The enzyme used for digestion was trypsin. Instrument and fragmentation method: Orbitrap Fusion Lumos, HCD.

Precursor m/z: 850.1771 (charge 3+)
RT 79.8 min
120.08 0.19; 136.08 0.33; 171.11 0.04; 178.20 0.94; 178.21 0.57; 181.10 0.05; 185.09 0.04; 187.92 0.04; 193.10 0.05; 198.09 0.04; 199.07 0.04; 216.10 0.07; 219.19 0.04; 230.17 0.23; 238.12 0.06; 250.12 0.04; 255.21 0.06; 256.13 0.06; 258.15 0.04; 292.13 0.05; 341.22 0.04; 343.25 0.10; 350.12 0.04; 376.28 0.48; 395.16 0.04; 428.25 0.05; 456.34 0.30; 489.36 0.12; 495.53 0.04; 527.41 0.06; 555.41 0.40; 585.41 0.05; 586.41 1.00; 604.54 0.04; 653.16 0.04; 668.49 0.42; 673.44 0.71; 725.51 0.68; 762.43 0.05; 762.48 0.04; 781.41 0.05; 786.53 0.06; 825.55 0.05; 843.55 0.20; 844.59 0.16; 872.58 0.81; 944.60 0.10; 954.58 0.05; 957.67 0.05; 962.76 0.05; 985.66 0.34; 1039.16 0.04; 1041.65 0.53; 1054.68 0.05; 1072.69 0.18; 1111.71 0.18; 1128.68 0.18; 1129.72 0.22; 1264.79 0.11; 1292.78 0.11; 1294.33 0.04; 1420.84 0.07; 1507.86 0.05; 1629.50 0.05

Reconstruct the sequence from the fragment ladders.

A precursor at m/z 850.1771 with charge 3+ means a neutral mass of 2547.509 Da.

y series | from C-terminus | start H2O + H+ (19.018):
y1 376.28: +357.26 = K(+229.16)
y2 489.36: +113.08 = L/I
y3 586.41: +97.05 = P
y4 673.44: +87.03 = S
y5 786.53: +113.09 = L/I
y6 843.55: +57.02 = G
y7 944.60: +101.05 = T
y8 1041.65: +97.05 = P
y9 1128.68: +87.03 = S
Last y ion to MH+: 1419.84 = an open gap

b series, read from the N-terminus, starting from a proton (1.007):
b1 343.25: +342.24 = L/I with the terminal +229.16
b2 456.34: +113.09 = L/I
b3 555.41: +99.07 = V
b4 668.49: +113.08 = L/I
b5 725.51: +57.02 = G
b6 872.58: +147.07 = F
b7 985.66: +113.08 = L/I
b8 1072.69: +87.03 = S
b9 1129.72: +57.03 = G
b10 1292.78: +163.06 = Y
b11 1420.84: +128.06 = Q
b12 1507.86: +87.02 = S

Peptide match (+229.16)-LIVIGFISGYQSPTGLSPIK(+229.16); calc. mass 2547.508 Da. The ladders do not distinguish L from I.

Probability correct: 99%
What each peak is:
* 120.08 = imm(F)
* 136.08 = imm(Y)
* 171.11 = internal IG
* 185.09 = internal SP
* 198.09 = internal QS-H2O
* 216.10 = internal QS
* 230.17 = whole tag
* 238.12 = internal PTG-H2O
* 256.13 = internal PTG
* 258.15 = internal ISG
* 292.13 = internal YQ
* 343.25 = b1
* 376.28 = y1
* 456.34 = b2
* 489.36 = y2
* 527.41 = a3
* 555.41 = b3
* 586.41 = y3
* 668.49 = b4
* 673.44 = y4
* 725.51 = b5
* 786.53 = y5
* 825.55 = y6-H2O
* 843.55 = y6
* 844.59 = a6
* 872.58 = b6
* 944.60 = y7
* 957.67 = a7
* 985.66 = b7
* 1041.65 = y8
* 1054.68 = b8-H2O
* 1072.69 = b8
* 1111.71 = b9-H2O
* 1128.68 = y9
* 1129.72 = b9
* 1264.79 = a10
* 1292.78 = b10
* 1420.84 = b11
* 1507.86 = b12